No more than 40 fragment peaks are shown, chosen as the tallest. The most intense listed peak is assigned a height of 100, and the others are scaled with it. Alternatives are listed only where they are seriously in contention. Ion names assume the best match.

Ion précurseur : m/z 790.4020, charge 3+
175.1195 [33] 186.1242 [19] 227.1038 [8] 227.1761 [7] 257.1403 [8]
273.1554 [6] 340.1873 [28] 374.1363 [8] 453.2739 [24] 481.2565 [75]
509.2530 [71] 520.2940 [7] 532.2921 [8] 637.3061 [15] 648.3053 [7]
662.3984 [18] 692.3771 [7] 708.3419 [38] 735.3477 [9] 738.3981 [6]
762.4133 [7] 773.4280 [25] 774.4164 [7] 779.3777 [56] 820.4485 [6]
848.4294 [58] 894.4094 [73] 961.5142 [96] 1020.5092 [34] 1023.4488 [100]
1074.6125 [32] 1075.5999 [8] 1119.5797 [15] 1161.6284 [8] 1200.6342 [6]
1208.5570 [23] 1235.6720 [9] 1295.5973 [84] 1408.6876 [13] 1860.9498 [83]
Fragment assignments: y1 at 175.12 | int(GK) at 186.12 | int(PE) at 227.10 | int(LL) at 227.18 | int(SGK) at 273.16 | int(PEL) at 340.19 | int(PELL) at 453.27 | b8++ at 481.26 | b4 at 509.25 | y5 at 637.31 | y12++ at 648.31 | y6 at 708.34 | b6 at 735.35 | b13++ at 738.40 | y7 at 779.38 | b7 at 848.43 | y8 at 894.41 | b8 at 961.51 | y9 at 1023.45 | b9 at 1074.61 | b10 at 1161.63 | b11-H2O at 1200.63 | y11 at 1208.56 | y12 at 1295.60 | y13 at 1408.69 | y17 at 1860.95
Proposed sequence: (pyro)-QLFHPELLISGKEDAANNYAR
Probability: 0.99
Next best: none in contention
Molecular formula: C106H161N29O33
Precursor neutral mass: 2368.184 Da
Order not shown by the fragments: Q1-H4, P5-E6, G11-K12, N17-A20

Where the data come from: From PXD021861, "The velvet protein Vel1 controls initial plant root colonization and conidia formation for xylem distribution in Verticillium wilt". Sample: Verticillium dahliae JR2. The sample: strain: JR2; material: mycelium; medium: potato dextrose medium; time: 72 h growth; extract: GFP-Trap affinity pull-down. Digestion protease: trypsin. The mass spectrometer used for acquisition was Q Exactive HF. Fragments with a clear isotope pattern were recalculated as singly charged ions.